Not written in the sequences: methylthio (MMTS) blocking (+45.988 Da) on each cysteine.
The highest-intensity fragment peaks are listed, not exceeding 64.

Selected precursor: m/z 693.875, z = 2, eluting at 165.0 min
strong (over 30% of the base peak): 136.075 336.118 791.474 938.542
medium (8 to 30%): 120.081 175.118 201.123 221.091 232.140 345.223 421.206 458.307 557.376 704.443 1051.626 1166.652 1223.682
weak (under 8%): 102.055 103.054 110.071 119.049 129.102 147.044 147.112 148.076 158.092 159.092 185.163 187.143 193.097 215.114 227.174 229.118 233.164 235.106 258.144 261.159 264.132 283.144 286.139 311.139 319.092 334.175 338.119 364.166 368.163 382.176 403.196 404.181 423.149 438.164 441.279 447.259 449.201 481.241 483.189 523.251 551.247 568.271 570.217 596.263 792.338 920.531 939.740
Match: YGDIFSFVLLGR, very high, 99%
Chemical formula: C67H99N15O17; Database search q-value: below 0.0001; Taxon: Saccharomyces cerevisiae; Neutral mass: 1385.735 Da
Assignments: b3 (336.118); y8 (938.542); y7 (791.474); Y immonium (136.075); y6 (704.443); a4 (421.206); y5 (557.376); int(DI-CO) (201.123); y4 (458.307); y11 (1223.682); y9 (1051.626); b2 (221.091); y2 (232.140); F immonium (120.081); y3 (345.223); y10 (1166.652); y1 (175.118); a2 (193.097); int(SFV) (334.175); int(IF-CO) (233.164); int(GDI) (286.139); y8-H2O (920.531); int(IF) (261.159); int(DI) (229.118); int(SFVL) (447.259); b4 (449.201); y1-NH3 (158.092); int(FS) (235.106); a5 (568.271); y4-NH3 (441.279); int(FSFV) (481.241); int(FSF-H2O) (364.166); int(FSF) (382.176); b5 (596.263); y2-NH3 (215.114); int(LL) (227.174)

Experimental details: Origin (species): Saccharomyces cerevisiae. The sample: material: whole cell lysate, affinity pulldown eluate; medium: YPD; time: mid-exponential phase. The peptides result from digestion with trypsin. Measurements were performed with Q Exactive as the instrument.